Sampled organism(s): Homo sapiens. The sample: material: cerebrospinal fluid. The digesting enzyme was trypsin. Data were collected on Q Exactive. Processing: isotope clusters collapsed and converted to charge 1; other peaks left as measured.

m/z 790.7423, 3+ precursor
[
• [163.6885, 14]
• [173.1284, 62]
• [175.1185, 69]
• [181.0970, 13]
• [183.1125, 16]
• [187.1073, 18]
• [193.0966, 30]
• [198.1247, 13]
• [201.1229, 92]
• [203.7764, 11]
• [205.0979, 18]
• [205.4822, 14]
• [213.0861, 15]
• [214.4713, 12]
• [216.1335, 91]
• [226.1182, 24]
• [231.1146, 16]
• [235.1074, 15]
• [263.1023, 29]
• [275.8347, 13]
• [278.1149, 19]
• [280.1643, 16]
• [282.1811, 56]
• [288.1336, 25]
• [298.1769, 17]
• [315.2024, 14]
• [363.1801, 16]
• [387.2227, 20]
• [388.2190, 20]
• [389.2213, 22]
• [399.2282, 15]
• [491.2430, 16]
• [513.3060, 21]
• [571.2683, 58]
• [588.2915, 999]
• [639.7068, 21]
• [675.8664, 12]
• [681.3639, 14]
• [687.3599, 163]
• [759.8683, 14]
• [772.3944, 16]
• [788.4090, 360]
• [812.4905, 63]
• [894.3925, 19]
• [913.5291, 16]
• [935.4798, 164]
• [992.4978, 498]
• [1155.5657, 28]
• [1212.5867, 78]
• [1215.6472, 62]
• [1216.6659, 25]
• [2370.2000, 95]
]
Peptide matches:
- LSVSKPTVTTGSGYGFTVPQGMR, probability 0.99
Chemical formula: C104H168N28O33S
Calculated monoisotopic mass: 2369.2049 Da
Precursor mass error: +0.1 ppm
Bonds covered: 14 of 22
Neutral mass: 2369.205 Da
Residues the ladder does not order: L1-S2, V3-S4, K5-V8, T10-S12, G21-M22
Labelled peaks: a_2 = 173.1284, y_1 = 175.1185, b_2-18 = 183.1125, int(SV) = 187.1073, int(PQ-28) = 198.1247, b_2 = 201.1229, int(GF) = 205.0979, int(SK) = 216.1335, int(PQ) = 226.1182, int(GYG) = 278.1149, b_3-18 = 282.1811, b_6-17(2+) = 298.1769, int(VSK) = 315.2024, y_3 = 363.1801, b_4 = 387.2227, y_4 = 491.2430, y_5-17 = 571.2683, y_5 = 588.2915, y_6 = 687.3599, y_7 = 788.4090, b_8 = 812.4905, b_9 = 913.5291, y_8 = 935.4798, y_9 = 992.4978, y_10 = 1155.5657, y_11 = 1212.5867, b_13 = 1215.6472, precursor = 2370.2000